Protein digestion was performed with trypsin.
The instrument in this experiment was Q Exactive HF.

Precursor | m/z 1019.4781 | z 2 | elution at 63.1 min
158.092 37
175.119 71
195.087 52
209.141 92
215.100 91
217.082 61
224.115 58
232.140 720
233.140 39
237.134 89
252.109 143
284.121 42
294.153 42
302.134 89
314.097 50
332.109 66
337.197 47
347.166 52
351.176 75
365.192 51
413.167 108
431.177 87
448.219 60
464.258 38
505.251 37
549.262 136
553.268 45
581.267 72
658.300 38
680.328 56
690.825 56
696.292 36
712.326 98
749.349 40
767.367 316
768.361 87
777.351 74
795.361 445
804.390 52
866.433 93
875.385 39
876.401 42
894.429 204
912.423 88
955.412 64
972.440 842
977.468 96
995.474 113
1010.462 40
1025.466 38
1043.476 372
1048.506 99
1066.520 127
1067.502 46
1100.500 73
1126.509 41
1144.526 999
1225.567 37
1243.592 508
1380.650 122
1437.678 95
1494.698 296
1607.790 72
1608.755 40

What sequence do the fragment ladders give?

The precursor ion at m/z 1019.4781 carries charge 2+, so its neutral mass is 2036.942 Da.

y series, read from the C-terminus, beginning at water plus a proton (19.018):
y1 175.119: +156.101 = R
y2 232.140: +57.021 = G
y3 347.166: +115.026 = D
y4 448.219: +101.053 = T
y5 549.262: +101.043 = T
y6 712.326: +163.064 = Y
y7 875.385: +163.059 = Y
y8 972.440: +97.055 = P
y9 1043.476: +71.036 = A
y10 1144.526: +101.050 = T
y11 1243.592: +99.066 = V
y12 1380.650: +137.058 = H
y13 1437.678: +57.028 = G
y14 1494.698: +57.020 = G
y15 1607.790: +113.092 = L/I
From the last y ion to the intact peptide (MH+): 430.16 = a gap, left open

Series: b; read from: N-terminus; start: a proton (1.007):
b2 215.100: +214.093 = a gap consistent with D + V
b3 302.134: +87.034 = S
b4 431.177: +129.043 = E
b ion 658.300: +227.123 = a gap consistent with A + R, or L/I + N, or Q + V
b ion 795.361: +137.061 = H
b ion 894.429: +99.068 = V
b ion 995.474: +101.045 = T
b ion 1066.520: +71.046 = A

The steps fix <gap 214.093>SELGGHVTAPYYTTDGR, where a mass stands for residues that they leave open. Read L as L or I.

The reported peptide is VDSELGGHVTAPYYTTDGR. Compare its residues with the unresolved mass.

VD weighs 214.095, for the gap of 214.093.
Peptide mass: 2036.944 Da (calculated).

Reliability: 99%
Interpreted peaks: 1144.53 [y10]; 972.44 [y8]; 232.14 [y2]; 1243.59 [y11]; 795.36 [b8]; 1043.48 [y9]; 767.37 [a8]; 1494.70 [y14]; 894.43 [b9]; 252.11 [int GGH]; 549.26 [y5]; 1066.52 [b11]; 1380.65 [y12]; 995.47 [b10]; 413.17 [b4-H2O]; 1048.51 [b11-H2O]; 712.33 [y6]; 977.47 [b10-H2O]; 1437.68 [y13]; 866.43 [a9]; 209.14 [int HV-CO]; 215.10 [b2]; 302.13 [b3]; 237.13 [int HV]; 912.42 [y17++]; 431.18 [b4]; 351.18 [int GGHV]; 777.35 [b8-H2O]; 1607.79 [y15]; 175.12 [y1]; 332.11 [int DSE]; 955.41 [y8-NH3]; 217.08 [int SE]; 448.22 [y4]; 690.83 [y12++]; 804.39 [y15++]; 195.09 [int GH]; 347.17 [y3]; 365.19 [int LGGH]; 314.10 [int DSE-H2O]; 284.12 [b3-H2O]; 294.15 [int GHV]; 1126.51 [y10-H2O]; 1010.46 [p-H2O++]; 875.39 [y7]; 1025.47 [y9-H2O]; 658.30 [b7]; 1225.57 [y11-H2O]; 158.09 [y1-NH3]